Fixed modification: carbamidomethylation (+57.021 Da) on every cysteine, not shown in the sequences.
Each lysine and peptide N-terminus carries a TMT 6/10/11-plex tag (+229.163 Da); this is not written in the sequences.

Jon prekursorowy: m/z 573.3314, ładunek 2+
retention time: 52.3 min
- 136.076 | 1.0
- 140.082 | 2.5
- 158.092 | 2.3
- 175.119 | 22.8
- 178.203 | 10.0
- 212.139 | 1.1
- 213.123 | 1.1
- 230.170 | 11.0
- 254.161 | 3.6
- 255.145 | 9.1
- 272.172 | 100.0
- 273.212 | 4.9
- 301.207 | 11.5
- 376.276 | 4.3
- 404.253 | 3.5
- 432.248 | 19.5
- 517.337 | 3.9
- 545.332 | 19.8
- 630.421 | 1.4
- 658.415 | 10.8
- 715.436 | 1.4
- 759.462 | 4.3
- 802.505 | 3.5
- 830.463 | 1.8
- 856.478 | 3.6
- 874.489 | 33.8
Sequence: AMLLTDPR (secure)
Modifications: only the fixed ones
Mass error: +0.5 ppm
Intensity explained: 91%
Backbone bonds with an ion: 7 of 7
Source protein: Flavin-containing monooxygenase 1 (Fmo1, P50285)
Protein positions: 451-458
Protein's organism: Mus musculus
Order not fixed by the main ion series: none
Assignments: 272.172 = y(2), 874.489 = b(6), 175.119 = y(1), 545.332 = b(3), 432.248 = b(2), 301.207 = b(1), 230.170 = tag ion, 658.415 = b(4), 255.145 = y(2)-NH3, 273.212 = a(1), 759.462 = b(5), 517.337 = a(3), 254.161 = y(2)-H2O, 856.478 = b(6)-H2O, 404.253 = a(2), 158.092 = y(1)-NH3, 630.421 = a(4)

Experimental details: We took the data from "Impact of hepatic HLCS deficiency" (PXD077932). The sample comes from Mus musculus. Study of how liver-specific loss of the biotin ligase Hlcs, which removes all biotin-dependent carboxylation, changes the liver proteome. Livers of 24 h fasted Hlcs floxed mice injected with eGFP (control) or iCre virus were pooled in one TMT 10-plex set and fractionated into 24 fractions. Experimental condition: run type: fraction series; material: liver; genotype: Hlcs floxed; time: 24 h fasted; tmt mix: eGFP-injected control and iCre-injected Hlcs liver knockout; fraction: 7. Digest: trypsin. Data were collected with HCD fragmentation on Orbitrap Fusion Lumos.